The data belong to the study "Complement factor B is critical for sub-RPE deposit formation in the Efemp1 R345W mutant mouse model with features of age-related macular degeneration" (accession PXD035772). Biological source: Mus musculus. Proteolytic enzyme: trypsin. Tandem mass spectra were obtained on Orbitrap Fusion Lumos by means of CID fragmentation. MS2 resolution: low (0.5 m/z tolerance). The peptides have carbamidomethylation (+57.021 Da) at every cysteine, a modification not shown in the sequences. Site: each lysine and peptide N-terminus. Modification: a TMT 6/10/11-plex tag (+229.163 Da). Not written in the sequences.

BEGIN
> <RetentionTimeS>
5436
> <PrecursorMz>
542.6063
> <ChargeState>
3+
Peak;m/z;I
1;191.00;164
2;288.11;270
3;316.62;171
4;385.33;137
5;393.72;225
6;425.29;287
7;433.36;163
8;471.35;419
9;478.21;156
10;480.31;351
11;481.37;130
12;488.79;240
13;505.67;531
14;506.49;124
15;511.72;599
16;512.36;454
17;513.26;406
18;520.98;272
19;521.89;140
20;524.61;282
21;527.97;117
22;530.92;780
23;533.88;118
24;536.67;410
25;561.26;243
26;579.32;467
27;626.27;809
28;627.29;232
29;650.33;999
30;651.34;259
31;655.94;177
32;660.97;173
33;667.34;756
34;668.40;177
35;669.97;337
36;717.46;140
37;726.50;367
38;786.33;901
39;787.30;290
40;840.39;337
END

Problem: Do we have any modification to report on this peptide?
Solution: Yes, it carries oxidation to kynurenine on W5.

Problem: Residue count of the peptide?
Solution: A total of 11 residues.

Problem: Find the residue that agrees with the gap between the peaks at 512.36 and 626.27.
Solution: Measured gap 113.91 versus residue mass 114.04: a match to asparagine (N).

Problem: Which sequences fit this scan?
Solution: TFTAW[+3.9949]CNSHLR
Estimated confidence: 0.90

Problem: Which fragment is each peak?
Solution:
288.11 y2
425.29 y3
512.36 y4
626.27 y5
786.33 y6
393.72 y6++
488.79 y7++
524.61 y8++
478.21 b2
579.32 b3
650.33 b4
840.39 b5
669.97 b9++
726.50 b10++
561.26 b3-H2O
660.97 b9-H2O++
717.46 b10-H2O++
536.67 precursor-H2O+++
627.29 y5 13C
651.34 b4 13C
787.30 y6 13C

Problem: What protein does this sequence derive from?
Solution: Alpha-actinin-1 (Actn1, Q7TPR4), residues 36 to 46 (other genes whose proteins hold it: 3).